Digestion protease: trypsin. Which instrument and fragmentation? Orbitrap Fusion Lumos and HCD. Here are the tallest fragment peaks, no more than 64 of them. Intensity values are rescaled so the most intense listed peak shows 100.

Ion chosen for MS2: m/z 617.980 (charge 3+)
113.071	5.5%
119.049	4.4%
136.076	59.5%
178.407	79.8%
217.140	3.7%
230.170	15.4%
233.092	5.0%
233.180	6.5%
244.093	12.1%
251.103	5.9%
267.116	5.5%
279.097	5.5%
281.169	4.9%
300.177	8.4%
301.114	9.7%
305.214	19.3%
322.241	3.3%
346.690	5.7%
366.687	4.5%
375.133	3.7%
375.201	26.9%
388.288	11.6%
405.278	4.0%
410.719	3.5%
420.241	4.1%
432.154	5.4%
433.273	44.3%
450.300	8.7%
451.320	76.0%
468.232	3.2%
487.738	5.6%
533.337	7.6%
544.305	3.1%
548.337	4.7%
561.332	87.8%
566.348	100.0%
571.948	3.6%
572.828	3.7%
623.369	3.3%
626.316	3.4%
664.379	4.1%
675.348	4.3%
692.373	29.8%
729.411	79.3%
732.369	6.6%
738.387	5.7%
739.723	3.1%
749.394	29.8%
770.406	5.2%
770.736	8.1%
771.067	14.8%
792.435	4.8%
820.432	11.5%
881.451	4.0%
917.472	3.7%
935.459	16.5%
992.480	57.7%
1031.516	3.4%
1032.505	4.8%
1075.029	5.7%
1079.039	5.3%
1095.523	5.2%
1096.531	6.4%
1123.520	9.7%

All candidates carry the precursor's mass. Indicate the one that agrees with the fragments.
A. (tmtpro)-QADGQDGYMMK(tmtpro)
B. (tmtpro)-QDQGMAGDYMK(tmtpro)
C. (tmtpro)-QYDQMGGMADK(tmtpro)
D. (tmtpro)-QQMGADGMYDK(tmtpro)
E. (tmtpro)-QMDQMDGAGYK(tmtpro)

(tmtpro)-QQMGADGMYDK(tmtpro), candidate D.

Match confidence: very high
Fragment ions:
136.076 Y immonium
244.093 int. GAD
251.103 int. YD-28
279.097 int. YD
301.114 int. GADG
305.214 cleaved tag
375.133 int. MGAD
405.278 a1
433.273 b1
451.320 y1
533.337 a2
544.305 b2-17
548.337 y2-18
561.332 b2
566.348 y2
664.379 a3
675.348 b3-17
692.373 b3
729.411 y3
732.369 b4-17
749.394 b4
792.435 a5
820.432 b5
917.472 y5
935.459 b6
992.480 b7
1032.505 y6
1095.523 a8
1096.531 a8 13C
1123.520 b8